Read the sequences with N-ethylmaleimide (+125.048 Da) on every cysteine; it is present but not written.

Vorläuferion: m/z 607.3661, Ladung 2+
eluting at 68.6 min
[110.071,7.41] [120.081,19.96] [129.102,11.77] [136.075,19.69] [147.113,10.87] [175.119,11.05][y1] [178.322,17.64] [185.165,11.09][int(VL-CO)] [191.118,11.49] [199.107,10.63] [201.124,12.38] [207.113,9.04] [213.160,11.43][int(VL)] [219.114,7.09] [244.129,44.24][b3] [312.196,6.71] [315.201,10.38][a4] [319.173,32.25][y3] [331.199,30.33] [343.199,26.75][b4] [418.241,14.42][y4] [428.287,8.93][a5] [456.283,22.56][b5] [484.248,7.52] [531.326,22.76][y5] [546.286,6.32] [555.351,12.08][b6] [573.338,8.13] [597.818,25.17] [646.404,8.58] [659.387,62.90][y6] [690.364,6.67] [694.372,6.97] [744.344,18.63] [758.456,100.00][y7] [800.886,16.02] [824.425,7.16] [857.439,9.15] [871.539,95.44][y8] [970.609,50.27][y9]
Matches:
1. SGVVLVQLVGSR, 0.99
Modifications: none | Molecular formula: C53H96N16O16 | Calculated monoisotopic mass: 1212.7190 Da | Measured neutral mass: 1212.718 Da

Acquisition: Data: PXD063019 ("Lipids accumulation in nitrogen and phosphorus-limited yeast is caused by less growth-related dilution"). Species in the dataset: Yarrowia lipolytica and Rhodotorula toruloides. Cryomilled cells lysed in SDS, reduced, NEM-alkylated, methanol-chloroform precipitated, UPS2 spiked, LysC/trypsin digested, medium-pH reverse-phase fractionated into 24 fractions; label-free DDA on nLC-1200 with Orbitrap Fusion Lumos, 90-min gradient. Experimental condition: strain: IFO0880; material: cells; method: label-free data-dependent acquisition, Orbitrap Fusion Lumos. For digestion, trypsin was used. The technique used to fragment the peptides was HCD.